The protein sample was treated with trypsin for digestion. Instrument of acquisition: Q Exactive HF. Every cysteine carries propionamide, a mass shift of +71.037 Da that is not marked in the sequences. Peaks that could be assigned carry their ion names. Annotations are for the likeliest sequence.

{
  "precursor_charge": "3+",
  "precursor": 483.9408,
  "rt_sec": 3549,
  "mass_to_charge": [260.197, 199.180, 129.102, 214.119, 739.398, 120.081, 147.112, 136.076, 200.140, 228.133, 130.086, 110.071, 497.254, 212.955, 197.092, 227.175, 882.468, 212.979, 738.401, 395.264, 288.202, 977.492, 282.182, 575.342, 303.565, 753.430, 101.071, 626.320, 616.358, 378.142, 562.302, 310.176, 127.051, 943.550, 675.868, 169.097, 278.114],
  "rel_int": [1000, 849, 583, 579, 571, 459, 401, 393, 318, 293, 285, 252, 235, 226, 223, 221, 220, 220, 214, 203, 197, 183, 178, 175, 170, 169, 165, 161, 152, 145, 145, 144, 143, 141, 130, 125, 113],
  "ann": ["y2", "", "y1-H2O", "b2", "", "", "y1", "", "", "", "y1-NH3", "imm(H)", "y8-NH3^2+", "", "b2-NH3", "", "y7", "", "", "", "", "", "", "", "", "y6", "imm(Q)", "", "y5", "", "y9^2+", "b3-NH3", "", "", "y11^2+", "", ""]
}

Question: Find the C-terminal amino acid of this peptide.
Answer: Lysine, symbol K.

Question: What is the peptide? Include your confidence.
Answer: VNLLQEHLQDLK
Reliability: firm, 99%